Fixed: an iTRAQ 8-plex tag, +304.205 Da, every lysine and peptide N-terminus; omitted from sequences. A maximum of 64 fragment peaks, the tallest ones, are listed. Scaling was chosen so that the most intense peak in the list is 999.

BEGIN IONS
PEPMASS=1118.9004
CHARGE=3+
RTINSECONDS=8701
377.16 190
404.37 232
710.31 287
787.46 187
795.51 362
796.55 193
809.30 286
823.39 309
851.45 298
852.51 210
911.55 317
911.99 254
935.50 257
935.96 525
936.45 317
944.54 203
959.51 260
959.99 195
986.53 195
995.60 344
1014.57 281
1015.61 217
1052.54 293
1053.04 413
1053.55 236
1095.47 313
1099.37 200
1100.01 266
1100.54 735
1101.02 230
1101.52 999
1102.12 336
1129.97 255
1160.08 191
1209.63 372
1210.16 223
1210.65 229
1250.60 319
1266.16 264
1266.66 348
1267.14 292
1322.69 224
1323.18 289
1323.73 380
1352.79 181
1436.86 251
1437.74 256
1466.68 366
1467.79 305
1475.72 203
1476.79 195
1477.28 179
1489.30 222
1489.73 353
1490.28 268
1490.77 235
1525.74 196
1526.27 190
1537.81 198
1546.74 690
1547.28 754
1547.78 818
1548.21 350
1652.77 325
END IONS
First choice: VLYDAEISQIHQSVTDTNVILSMDN[+0.9840]SR selected as M+1
Estimated confidence: highly likely, 90%
Next best: -
PTMs: deamidation on N25 | Formula: C136[13C]7H233N38[15N]O51S | Monoisotopic mass: 3352.6764 Da | Backbone bonds with an ion: 13 of 26 | Organism: Homo sapiens | Neutral mass: 3353.679 Da (M+1 peak)
Ions assigned:
mz,ion
377.16,y3
404.37,b1
710.31,y6
787.46,b11(2+) or y21(3+)
795.51,b4
796.55,b4 iso1
823.39,y7
851.45,b12(2+)
935.50,b14-H2O(2+)
936.45,y8
944.54,b14(2+)
959.51,y17(2+)
1053.04,b16(2+)
1160.08,b18(2+)
1209.63,b19(2+)
1250.60,y11
1266.66,b20(2+)
1323.18,b21(2+)
1323.73,b9
1436.86,b10
1437.74,b10 iso1
1466.68,y13
1467.79,y13 iso1
1475.72,y26(2+)
1489.73,b24(2+)
1537.81,b25-H2O(2+)
1546.74,b25(2+)
1652.77,y15

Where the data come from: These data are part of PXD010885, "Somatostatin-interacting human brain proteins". The sample was taken from Homo sapiens. Sample details: material: brain frontal lobe extract; clinical group: non-dementia postmortem; extract: streptavidin affinity capture eluate with biotinylated somatostatin peptide baits; mixed baits: SST28, SST14, SST14Δ7–10 control. Digestion enzyme: trypsin. Measured on Orbitrap Fusion ETD (CID). Fragment masses are of low resolution, good to about 0.5 m/z.